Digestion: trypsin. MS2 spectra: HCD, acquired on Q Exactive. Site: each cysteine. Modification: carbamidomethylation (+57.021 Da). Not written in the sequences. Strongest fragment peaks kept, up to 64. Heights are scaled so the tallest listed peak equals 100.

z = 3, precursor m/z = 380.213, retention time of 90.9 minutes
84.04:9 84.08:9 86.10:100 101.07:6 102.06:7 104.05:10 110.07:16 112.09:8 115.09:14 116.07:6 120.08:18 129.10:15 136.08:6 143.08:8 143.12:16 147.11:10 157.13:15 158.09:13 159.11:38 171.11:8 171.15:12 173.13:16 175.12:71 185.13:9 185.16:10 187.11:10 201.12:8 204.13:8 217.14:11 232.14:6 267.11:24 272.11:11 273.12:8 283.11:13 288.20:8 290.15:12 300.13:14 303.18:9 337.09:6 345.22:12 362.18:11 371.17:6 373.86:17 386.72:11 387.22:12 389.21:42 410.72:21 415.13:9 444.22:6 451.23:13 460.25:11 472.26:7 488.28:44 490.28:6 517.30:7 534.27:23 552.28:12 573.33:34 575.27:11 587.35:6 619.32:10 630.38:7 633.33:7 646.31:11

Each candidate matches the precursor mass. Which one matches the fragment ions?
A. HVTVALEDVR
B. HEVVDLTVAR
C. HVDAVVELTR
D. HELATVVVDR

(D)
Matched b and y ions: 2 for A, 3 for B, 1 for C and 8 for D.

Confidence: secure, 99%
Annotation: 84.04 imm(E-H2O) | 86.10 imm(L/I) | 102.06 imm(E) | 110.07 imm(H) | 112.09 imm(R-NH3) | 157.13 internal LA-CO | 158.09 y1-NH3 | 173.13 internal TV-CO | 175.12 y1 | 185.13 internal LA | 201.12 internal TV | 267.11 b2 | 273.12 y2-NH3 | 290.15 y2 | 362.18 b3-H2O | 389.21 y3 | 451.23 b4 | 488.28 y4 | 534.27 b5-H2O | 552.28 b5 | 587.35 y5 | 633.33 b6-H2O